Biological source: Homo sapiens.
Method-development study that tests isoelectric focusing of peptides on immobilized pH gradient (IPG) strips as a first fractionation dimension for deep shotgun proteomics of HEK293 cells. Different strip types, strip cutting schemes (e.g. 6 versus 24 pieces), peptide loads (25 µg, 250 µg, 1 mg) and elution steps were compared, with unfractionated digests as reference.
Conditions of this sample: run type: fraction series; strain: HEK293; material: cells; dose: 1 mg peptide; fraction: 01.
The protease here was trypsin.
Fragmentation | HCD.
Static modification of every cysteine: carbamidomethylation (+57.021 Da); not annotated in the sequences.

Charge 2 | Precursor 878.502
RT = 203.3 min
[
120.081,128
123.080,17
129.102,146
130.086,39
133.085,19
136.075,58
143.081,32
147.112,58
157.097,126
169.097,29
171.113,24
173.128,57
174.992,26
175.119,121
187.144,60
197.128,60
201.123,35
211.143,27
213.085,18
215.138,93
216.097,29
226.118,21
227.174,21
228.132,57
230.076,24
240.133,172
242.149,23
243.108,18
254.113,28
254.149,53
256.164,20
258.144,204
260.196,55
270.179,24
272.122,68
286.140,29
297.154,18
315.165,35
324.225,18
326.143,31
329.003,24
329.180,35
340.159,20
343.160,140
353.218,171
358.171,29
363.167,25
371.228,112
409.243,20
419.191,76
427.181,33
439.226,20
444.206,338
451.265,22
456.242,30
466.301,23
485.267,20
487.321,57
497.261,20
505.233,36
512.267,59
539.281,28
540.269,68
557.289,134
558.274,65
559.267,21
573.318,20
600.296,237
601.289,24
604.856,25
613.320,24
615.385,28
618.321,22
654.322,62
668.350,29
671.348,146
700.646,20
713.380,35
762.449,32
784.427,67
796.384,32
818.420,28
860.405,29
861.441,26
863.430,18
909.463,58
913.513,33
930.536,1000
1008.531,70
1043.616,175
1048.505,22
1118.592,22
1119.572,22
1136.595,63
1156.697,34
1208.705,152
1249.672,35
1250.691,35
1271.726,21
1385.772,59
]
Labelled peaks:
- 147.112: y1
- 260.196: y2
- 487.321: y4
- 615.385: y5
- 762.449: y6
- 930.536: y8
- 1043.616: y9
- 1156.697: y10
- 1271.726: y11
- 1385.772: y12
- 157.097: b1
- 258.144: b2
- 371.228: b3
- 485.267: b4
- 600.296: b5
- 713.380: b6
- 130.086: y1-NH3
- 913.513: y8-NH3
- 240.133: b2-H2O
- 353.218: b3-H2O
- 129.102: a1
- 169.097: internal PA
- 187.144: internal TL-CO
- 197.128: internal TL-H2O
- 211.143: internal IP
- 215.138: internal TL
- 227.174: internal LI
- 228.132: internal LN
- 230.076: internal ND
- 243.108: internal QN
- 324.225: internal LIP
- 329.180: internal TLN
- 343.160: internal LND
- 444.206: internal TLND
- 456.242: internal LNDL
- 671.348: internal PAFQNL
- 120.081: imm(F)
Top hit: [Carbamyl]-ITLNDLIPAFQNLLK, near certain
Theoretical neutral mass: 1754.9931 Da; Matched intensity: 63%; Backbone bonds with an ion: 12 of 14; Neutral mass: 1754.989 Da; Order taken from the database: P8-A9, N12-L13